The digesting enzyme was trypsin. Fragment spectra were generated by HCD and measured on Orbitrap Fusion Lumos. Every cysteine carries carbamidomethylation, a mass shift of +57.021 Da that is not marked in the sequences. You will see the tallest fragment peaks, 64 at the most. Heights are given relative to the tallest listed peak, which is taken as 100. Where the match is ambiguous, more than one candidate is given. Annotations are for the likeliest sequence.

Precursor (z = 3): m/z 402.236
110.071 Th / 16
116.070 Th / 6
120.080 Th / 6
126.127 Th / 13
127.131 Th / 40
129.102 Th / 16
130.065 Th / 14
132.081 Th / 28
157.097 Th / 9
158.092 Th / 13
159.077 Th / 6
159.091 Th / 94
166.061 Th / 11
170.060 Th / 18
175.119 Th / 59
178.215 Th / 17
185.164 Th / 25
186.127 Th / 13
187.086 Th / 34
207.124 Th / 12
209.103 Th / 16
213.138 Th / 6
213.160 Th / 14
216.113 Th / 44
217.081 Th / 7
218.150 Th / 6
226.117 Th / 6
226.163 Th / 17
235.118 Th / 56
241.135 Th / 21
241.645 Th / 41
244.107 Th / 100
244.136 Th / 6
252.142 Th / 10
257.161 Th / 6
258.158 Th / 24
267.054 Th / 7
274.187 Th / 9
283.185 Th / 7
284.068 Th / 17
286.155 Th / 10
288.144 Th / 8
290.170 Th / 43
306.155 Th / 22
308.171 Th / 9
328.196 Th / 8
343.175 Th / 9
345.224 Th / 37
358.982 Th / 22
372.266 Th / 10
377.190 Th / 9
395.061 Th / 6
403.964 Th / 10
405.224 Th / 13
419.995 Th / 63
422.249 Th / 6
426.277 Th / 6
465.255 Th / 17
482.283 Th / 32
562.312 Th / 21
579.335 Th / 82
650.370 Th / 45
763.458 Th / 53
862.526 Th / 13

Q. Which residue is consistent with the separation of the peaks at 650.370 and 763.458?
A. The gap equals 113.088 and corresponds to leucine or isoleucine (L/I), which has a residue mass of 113.084.

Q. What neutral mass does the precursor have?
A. It is 1203.686 Da, since (m/z − 1.00728) × 3 gives that value.

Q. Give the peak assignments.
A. {"244.107": "internal-GW", "159.091": "W immonium", "579.335": "y5", "175.119": "y1", "235.118": "internal-PH", "763.458": "y7", "650.370": "y6", "216.113": "internal-GW-28", "290.170": "y5(2+)", "241.645": "y4(2+)", "345.224": "y3", "482.283": "y4", "185.164": "internal-VL-28", "258.158": "internal-WV-28", "306.155": "internal-APH", "562.312": "y5-17", "465.255": "y4-17", "209.103": "internal-HA", "129.102": "a2", "110.071": "H immonium", "213.160": "internal-VL", "158.092": "y1-17", "405.224": "internal-PHAV", "862.526": "y8", "207.124": "internal-PH-28", "286.155": "internal-WV", "157.097": "b2", "308.171": "internal-HAV", "343.175": "b3", "274.187": "y2", "377.190": "internal-APHA", "328.196": "y3-17", "257.161": "y2-17"}

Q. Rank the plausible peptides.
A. {"VGWVLAPHAVR": "99%"}

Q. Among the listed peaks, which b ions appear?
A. b2 and b3.

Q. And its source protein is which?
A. PLP-dependent aminotransferase family protein (KCV87_20530, A0AA45L2G4), residues 264 to 274.

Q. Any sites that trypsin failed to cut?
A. No site was missed.

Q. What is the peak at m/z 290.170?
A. The identity of the m/z 290.170 peak is y5(2+): the last 5 residues (PHAVR), charge 2+.